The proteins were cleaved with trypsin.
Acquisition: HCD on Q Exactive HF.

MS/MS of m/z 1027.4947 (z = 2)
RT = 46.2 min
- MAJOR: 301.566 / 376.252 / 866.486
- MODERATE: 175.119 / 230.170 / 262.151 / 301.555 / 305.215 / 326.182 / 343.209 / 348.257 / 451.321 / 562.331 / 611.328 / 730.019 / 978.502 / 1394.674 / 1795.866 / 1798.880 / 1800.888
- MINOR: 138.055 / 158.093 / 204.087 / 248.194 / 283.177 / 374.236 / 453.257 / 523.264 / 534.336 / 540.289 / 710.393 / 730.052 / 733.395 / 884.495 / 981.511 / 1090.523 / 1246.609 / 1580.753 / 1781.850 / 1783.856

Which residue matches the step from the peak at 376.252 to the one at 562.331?
The distance between the peaks is 186.079, which fits the residue mass of tryptophan (W), 186.079.

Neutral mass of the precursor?
2052.975 Da. Working: subtract the proton mass 1.00728 from the m/z, then multiply by 2.

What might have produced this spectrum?
(tmtpro)-AWGNNQDGVVAS(ph)QPAR
Match confidence: firm, 99%

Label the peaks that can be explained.
mz,ion
175.12,y1 +R
343.21,y3 +PA
376.25,b1 +(tmtpro)-A
562.33,b2 +W
733.40,b4 +GN
1090.52,b7 +NQD
1246.61,b9 +GV
158.09,y1-NH3
326.18,y3-NH3
453.26,y4-H2O
540.29,y5-H3PO4
611.33,y6-H3PO4
710.39,y7-H3PO4
866.49,y9-H3PO4
981.51,y10-H3PO4
1394.67,y14-H3PO4
1580.75,y15-H3PO4
348.26,a1
534.34,a2
978.50,prec-H3PO4^2+
305.22,cleaved tag

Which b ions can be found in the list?
b1, b2, b4, b7 and b9.

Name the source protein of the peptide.
Synaptosomal-associated protein 25 (Snap25, P60879), residues 104 to 119.